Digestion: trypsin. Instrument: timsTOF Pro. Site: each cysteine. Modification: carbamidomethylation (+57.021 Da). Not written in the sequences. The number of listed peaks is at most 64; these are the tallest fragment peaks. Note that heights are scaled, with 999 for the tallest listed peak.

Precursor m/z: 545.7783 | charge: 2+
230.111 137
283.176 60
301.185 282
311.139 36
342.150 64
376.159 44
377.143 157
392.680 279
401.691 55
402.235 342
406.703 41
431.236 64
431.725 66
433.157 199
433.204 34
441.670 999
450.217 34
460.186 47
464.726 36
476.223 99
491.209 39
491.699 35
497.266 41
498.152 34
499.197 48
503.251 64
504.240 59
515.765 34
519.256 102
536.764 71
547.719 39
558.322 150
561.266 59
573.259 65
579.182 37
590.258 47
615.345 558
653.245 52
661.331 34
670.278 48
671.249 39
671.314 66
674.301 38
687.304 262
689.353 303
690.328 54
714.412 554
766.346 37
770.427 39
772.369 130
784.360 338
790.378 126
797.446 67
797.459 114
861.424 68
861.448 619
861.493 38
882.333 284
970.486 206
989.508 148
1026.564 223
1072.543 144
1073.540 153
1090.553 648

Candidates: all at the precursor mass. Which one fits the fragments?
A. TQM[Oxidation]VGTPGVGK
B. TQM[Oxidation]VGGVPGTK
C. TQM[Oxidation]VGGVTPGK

The answer is C, TQM[Oxidation]VGGVTPGK.

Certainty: confident
Explained peaks: 230.111 b2, 283.176 y3-H2O, 301.185 y3, 377.143 b3, 402.235 y4, 431.236 y9²⁺, 476.223 b4, 558.322 y6, 590.258 b6, 615.345 y7, 671.314 b7-H2O, 714.412 y8, 772.369 b8-H2O, 790.378 b8, 797.446 y9-CH4SO, 861.448 y9, 989.508 y10, 1090.553 precursor